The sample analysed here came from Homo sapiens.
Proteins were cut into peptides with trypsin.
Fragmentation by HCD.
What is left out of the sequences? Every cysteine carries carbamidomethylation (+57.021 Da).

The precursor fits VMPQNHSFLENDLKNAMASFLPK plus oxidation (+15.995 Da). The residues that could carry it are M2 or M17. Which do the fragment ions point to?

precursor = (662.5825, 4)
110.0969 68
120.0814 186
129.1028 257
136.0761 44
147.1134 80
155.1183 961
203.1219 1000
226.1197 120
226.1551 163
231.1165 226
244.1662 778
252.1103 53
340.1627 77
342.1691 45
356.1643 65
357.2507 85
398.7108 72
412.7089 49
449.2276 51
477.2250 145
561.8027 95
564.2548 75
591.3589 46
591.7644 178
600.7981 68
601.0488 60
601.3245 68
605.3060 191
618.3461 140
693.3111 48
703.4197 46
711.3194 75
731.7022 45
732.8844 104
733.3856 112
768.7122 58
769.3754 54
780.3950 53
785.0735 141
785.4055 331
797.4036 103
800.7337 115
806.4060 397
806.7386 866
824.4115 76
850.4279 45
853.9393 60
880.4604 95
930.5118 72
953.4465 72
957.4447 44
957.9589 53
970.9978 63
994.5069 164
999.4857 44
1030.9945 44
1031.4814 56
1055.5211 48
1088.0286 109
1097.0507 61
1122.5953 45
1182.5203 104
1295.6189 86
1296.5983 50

Result: site M17, VMPQNHSFLENDLKNAM[+15.9949]ASFLPK. Evidence: b2 at 231.1165, y21+++ at 806.4060 and y9 at 994.5069. Fits M17. Does not fit M2.

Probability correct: 0.99
Fragment matches:
147.1134,y1
244.1662,y2
357.2507,y3
591.3589,y5
880.4604,y8
994.5069,y9
1122.5953,y10
561.8027,y10++
618.3461,y11++
732.8844,y13++
797.4036,y14++
853.9393,y15++
970.9978,y17++
806.4060,y21+++
231.1165,b2
129.1028,y1-H2O
226.1551,y2-H2O
930.5118,y9-CH4SO
1088.0286,y19-NH3++
203.1219,a2
226.1197,int PQ
252.1103,int NH
340.1627,int PQN
477.2250,int PQNH
564.2548,int PQNHS
711.3194,int PQNHSF
120.0814,imm. F
733.3856,y13++ iso1
806.7386,y21+++ iso1